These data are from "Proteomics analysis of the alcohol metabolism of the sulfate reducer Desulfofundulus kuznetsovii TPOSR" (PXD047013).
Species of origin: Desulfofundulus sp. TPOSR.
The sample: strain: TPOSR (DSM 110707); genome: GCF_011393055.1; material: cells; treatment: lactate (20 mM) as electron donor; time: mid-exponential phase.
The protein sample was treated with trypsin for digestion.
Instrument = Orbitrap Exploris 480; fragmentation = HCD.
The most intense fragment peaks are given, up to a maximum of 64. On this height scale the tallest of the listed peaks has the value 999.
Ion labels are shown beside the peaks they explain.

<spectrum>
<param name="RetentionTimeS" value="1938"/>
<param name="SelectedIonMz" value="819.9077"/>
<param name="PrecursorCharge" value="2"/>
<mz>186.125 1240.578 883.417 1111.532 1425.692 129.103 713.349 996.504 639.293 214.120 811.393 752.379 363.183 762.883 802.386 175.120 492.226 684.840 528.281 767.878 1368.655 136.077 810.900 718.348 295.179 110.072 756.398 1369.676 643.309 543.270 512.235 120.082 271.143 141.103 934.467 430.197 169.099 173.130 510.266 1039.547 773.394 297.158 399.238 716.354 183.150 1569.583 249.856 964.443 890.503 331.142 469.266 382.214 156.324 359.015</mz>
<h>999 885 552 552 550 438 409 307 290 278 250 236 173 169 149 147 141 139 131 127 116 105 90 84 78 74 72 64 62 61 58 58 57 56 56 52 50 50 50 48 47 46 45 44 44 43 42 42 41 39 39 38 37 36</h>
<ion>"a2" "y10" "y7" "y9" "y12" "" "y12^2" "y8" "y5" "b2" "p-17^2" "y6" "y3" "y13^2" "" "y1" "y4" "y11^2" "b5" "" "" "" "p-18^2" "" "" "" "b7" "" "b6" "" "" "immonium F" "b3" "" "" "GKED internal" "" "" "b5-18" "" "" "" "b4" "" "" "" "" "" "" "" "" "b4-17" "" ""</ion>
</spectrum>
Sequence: NVGKEDIMLFEGMR - confident
Modifications: none | Molecular formula: C70H115N19O22S2 | Calculated monoisotopic mass: 1637.7905 Da | Precursor error: +6.3 ppm | Explained intensity: 76% | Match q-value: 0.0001 | Source protein: Acetoin utilization protein AcuA (SAMN02745219_02947, A0A1M6KQP6) | Measured neutral mass: 1637.801 Da